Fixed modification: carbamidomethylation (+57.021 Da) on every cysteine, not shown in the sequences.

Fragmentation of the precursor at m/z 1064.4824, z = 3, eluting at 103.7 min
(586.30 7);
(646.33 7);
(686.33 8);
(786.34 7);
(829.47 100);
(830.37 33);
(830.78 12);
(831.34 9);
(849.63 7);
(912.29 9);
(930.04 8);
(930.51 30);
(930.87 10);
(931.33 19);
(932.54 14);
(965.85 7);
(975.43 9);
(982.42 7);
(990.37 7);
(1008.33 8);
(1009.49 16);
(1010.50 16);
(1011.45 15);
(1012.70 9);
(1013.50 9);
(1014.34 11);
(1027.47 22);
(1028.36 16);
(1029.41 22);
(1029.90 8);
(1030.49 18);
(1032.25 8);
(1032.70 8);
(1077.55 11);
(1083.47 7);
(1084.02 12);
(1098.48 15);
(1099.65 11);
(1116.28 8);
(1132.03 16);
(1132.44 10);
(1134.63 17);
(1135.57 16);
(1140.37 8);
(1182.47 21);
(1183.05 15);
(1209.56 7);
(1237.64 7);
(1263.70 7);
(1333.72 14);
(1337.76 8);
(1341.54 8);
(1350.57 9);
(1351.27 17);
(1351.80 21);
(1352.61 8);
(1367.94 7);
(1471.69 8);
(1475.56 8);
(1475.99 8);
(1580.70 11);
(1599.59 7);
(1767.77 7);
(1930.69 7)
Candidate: EYTVYENQPIIDDDAYGAGFTPSGACIPK
Assignment confidence: good
Modifications: only the fixed ones | Molecular formula: C142H207N33O49S | Explained intensity: 42% | Bond coverage: 7 of 28 | Source protein: Uncharacterized protein (AB1Y20_010186, A0AB34K6F2) | Residues: 25-53 | Order not shown by the fragments: E1-Q8, P9-I10, I11-D13, D14-A18, P22-K29
Assignments: 829.47 y8 | 830.37 y8+i | 930.51 y9 | 1009.49 b8-H2O | 1010.50 b8-NH3 | 1027.47 b8 | 1028.36 b8+i | 1029.41 b18^2 | 1077.55 y10 | 1134.63 y11 | 1182.47 b21^2 | 1209.56 a10 | 1237.64 b10 | 1333.72 b11-NH3 | 1350.57 b11 or y25^2 | 1580.70 b13

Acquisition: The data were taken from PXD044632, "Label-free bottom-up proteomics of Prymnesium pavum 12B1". The sample was taken from Prymnesium parvum. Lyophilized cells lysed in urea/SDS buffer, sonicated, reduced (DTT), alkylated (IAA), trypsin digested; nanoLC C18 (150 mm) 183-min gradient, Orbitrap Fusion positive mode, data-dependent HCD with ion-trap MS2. Experimental condition: strain: 12B1; material: lyophilized cell pellet; extract: tryptic peptides (urea/SDS lysate). Proteolytic enzyme: trypsin. Fragment spectra were generated by CID and measured on Orbitrap Fusion. Fragments were measured at unit resolution, so match them within 0.5 m/z.